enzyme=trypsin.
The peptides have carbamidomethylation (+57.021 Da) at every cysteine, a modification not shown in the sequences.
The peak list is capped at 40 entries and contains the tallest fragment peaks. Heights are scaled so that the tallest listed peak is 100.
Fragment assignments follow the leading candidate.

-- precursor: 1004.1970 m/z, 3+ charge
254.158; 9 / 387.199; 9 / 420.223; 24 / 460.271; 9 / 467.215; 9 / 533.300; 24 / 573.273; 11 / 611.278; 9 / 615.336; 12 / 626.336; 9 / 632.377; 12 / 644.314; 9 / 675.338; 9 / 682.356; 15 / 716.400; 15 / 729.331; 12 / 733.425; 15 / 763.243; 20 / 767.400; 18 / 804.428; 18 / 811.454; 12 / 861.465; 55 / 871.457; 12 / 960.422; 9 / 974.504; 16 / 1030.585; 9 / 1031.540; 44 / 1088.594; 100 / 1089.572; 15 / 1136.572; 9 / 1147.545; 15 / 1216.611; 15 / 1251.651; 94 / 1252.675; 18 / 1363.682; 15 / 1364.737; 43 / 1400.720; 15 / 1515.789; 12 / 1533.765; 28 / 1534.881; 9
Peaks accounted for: y4+ at 420.223 | y5+ at 533.300 | y6+ at 632.377 | y7+ at 733.425 | y8+ at 804.428 | y9+ at 861.465 | y11+ at 1031.540 | y12+ at 1088.594 | y13+ at 1251.651 | y13++ at 626.336 | y14+ at 1364.737 | y16+ at 1534.881 | b12+ at 1363.682 | b12++ at 682.356 | b14+ at 1533.765 | b14++ at 767.400 | y6-NH3+ at 615.336 | y7-NH3+ at 716.400 | y21-H2O++ at 1030.585 | b14-H2O+ at 1515.789 | b16-H2O++ at 871.457
Best match: VVFKEDTNTITDLGILYGGIGATVISADK
Chance of being right: 90%
Next best: none
Mods: none | Calculated mass: 3009.5910 Da | Explained intensity: 72% | Bonds covered: 13 of 28 | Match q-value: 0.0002 | Residues the ladder does not order: V1-D12, G19-I20, S26-K29